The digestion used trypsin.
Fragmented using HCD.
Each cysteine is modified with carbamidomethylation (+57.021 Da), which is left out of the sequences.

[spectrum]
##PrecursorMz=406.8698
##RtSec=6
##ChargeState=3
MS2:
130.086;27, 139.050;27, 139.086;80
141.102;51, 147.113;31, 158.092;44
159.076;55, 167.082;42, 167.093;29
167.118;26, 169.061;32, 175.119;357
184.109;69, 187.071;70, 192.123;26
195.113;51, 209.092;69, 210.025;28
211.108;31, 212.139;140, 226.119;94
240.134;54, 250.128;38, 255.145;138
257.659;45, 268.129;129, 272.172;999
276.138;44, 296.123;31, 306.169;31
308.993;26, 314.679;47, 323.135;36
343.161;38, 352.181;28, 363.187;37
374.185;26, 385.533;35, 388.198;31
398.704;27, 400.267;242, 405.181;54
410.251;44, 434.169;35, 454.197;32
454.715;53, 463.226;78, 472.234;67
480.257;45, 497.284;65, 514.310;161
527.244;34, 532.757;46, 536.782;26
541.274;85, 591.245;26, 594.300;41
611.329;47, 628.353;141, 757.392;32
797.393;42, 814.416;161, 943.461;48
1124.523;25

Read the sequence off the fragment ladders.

A neutral mass of 1217.588 Da follows from the precursor at m/z 406.8698 with charge 3+.

Reading the y ions from the C-terminus, with water plus a proton (19.018) as the start:
y1 175.119: +156.101 = R
y2 272.172: +97.053 = P
y3 400.267: +128.095 = K
y4 514.310: +114.043 = N
y5 628.353: +114.043 = N
y6 757.392: +129.039 = E
y7 814.416: +57.024 = G
y8 943.461: +129.045 = E
Mass difference, last y ion to MH+: 275.13 = a gap, perhaps F + Q, or K + M(+15.99)

Take a proton (1.007) as the start and read the b series from the N-terminus:
b2 276.138: +275.131 = a gap, perhaps F + Q, or K + M(+15.99)
b3 405.181: +129.043 = E
b(n) 591.245: +186.064 = a gap, perhaps W, or A + D, or E + G

Together the steps give <275.131>EGENNKPR, with each open stretch written as its mass.

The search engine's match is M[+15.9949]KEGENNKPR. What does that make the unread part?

Gap 275.131 -> M[+15.9949]K (275.130)
Calculated mass 1217.582 Da; observed 1217.588 Da.

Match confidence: near certain
Peak identities: 158.092 -> y1-NH3 | 159.076 -> internal-EG-CO | 169.061 -> internal-EG-H2O | 175.119 -> y1 | 187.071 -> internal-EG | 192.123 -> y3-NH3^2 | 212.139 -> b2-CH4SO | 255.145 -> y2-NH3 | 257.659 -> y4^2 | 272.172 -> y2 | 276.138 -> b2 | 296.123 -> b5^2 | 306.169 -> y5-NH3^2 | 314.679 -> y5^2 | 385.533 -> p-CH4SO^3 | 398.704 -> y7-H2O^2 | 400.267 -> y3 | 405.181 -> b3 | 463.226 -> y8-H2O^2 | 472.234 -> y8^2 | 497.284 -> y4-NH3 | 514.310 -> y4 | 527.244 -> b5-CH4SO | 591.245 -> b5 | 611.329 -> y5-NH3 | 628.353 -> y5 | 757.392 -> y6 | 797.393 -> y7-NH3 | 814.416 -> y7 | 943.461 -> y8